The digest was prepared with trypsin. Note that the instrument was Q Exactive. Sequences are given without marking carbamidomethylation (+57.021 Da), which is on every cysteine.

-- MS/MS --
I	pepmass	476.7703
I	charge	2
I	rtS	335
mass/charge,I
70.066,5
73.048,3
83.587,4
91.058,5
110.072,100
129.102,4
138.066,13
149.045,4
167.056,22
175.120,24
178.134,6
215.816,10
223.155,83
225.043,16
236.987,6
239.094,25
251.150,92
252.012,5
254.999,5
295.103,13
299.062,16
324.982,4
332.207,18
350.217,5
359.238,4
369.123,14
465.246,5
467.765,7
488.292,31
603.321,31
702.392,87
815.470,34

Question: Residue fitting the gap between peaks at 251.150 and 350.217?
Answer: It works out to 99.067, which fits valine (V) (residue mass 99.068).

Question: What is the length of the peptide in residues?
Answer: Number of residues: 9.

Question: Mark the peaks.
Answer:
175.120 → y1+ +R
488.292 → y5+
603.321 → y6+ +D
702.392 → y7+ +V
815.470 → y8+ +L
251.150 → b2+ +HL
350.217 → b3+ +V
465.246 → b4+ +D
332.207 → b3-H2O+
223.155 → a2+
467.765 → parent-H2O++
110.072 → imm H

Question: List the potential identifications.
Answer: HLVDAGGKR
ID confidence: 99%

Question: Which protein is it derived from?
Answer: Heptaprenyl diphosphate synthase component II (HEPPP synthase subunit 2) (FRAAL1046, Q0RRV4), residues 7 to 15.